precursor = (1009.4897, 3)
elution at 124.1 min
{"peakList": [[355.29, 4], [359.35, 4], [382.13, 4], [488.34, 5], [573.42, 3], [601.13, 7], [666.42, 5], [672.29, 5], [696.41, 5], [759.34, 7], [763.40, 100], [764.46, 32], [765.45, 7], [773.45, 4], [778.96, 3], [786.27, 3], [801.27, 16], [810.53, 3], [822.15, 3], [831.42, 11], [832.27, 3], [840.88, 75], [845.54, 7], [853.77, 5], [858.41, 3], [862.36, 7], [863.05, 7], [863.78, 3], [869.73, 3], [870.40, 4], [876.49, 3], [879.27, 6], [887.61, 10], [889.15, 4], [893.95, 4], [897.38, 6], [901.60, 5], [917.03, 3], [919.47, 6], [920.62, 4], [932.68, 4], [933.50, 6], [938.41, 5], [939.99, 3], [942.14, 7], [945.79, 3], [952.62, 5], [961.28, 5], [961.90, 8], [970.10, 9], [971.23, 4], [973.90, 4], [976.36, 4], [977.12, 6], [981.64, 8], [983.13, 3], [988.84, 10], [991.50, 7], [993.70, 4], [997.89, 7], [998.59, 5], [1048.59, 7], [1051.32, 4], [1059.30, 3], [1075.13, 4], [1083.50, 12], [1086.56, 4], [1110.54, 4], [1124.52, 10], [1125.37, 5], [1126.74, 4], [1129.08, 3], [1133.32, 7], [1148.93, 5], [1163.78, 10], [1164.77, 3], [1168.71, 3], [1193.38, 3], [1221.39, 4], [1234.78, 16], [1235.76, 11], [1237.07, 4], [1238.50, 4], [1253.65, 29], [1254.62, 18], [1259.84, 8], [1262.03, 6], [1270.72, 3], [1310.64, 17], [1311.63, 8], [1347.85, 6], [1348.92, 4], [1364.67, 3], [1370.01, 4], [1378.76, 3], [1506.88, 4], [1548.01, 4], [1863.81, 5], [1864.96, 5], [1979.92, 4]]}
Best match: [TMT6plex]-EEIAEC[Carbamidomethyl]YEGPSNALADWVPGVTHPR (firm)
Elemental formula: C130[13C]4H201N34[15N]O43S
Monoisotopic mass: 3025.4443 Da
Precursor error: +1.0 ppm
Matched intensity: 45%
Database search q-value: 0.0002
Organism: Paratrimastix pyriformis
Neutral mass: 3025.447 Da
Order not fixed by the main ion series: I3-A4, C6-Y7, S11-A13, W17-V18, G20-R25
Peak identities:
- 666.42: y6
- 763.40: y7
- 1048.59: y9
- 1163.78: y10
- 1234.78: y11
- 1347.85: y12
- 810.53: y15++
- 887.61: y17++
- 359.35: b1
- 488.34: b2
- 672.29: b4
- 801.27: b5
- 1124.52: b7
- 1253.65: b8
- 1310.64: b9
- 1863.81: b15
- 831.42: b13-H2O++
- 764.46: y7 isotope
- 1125.37: b7 isotope
- 1164.77: y10 isotope
- 1235.76: y11 isotope
- 1254.62: b8 isotope
- 1311.63: b9 isotope
- 1348.92: y12 isotope
- 1864.96: b15 isotope

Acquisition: The sample is from Paratrimastix pyriformis. Digestion: trypsin. Instrument and fragmentation method: Orbitrap Fusion, CID. Expect fragment mass errors of up to 0.5 m/z.